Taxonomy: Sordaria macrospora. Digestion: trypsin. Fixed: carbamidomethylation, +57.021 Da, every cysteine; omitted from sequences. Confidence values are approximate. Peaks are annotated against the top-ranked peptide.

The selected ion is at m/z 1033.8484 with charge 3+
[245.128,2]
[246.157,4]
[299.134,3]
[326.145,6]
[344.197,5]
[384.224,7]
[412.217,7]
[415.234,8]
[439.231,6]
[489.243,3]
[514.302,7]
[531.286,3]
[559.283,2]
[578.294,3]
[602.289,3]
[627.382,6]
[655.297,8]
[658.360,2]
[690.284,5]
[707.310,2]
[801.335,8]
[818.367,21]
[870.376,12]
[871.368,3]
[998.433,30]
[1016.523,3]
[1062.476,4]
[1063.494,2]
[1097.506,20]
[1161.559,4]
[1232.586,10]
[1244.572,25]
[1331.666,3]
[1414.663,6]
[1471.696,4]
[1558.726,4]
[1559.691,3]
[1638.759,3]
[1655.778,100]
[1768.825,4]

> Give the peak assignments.
  246.16 y2 +AR
  489.24 y4 +NE
  245.13 y4++
  707.31 y5 +W[+31.9898]
  870.38 y6 +Y
  998.43 y7 +Q
  1097.51 y8 +V
  1244.57 y9 +F
  1414.66 y11 +GI
  1471.70 y12 +G
  1558.73 y13 +S
  1655.78 y14 +P
  655.30 b6
  818.37 b7 +Y
  1062.48 b9 +PF
  1161.56 b10 +V
  1232.59 b11 +A
  1331.67 b12 +V
  690.28 y5-NH3
  1638.76 y14-NH3
  801.34 b7-NH3
  299.13 int. PSGG
  326.15 int. PNN
  344.20 int. PFV
  412.22 int. PSGGI
  415.23 int. PFVA
  439.23 int. PNNL
  514.30 int. PFVAV
  602.29 int. PNNLY
  627.38 int. PFVAVL

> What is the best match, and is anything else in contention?
  TDPNNLYPFVAVLPSGGIFVQYW[+31.9898]NEAR [high, 90%]

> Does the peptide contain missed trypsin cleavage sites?
Zero missed sites.

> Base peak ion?
The m/z 1655.778 peak is y14, meaning the last 14 residues (PSGGIFVQYWNEAR), charge 1+.

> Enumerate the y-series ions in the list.
y2, y4, y5, y6, y7, y8, y9, y11, y12, y13 and y14.

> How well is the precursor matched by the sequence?
By calculation the m/z is 1033.8452, which means an error of +3.1 ppm.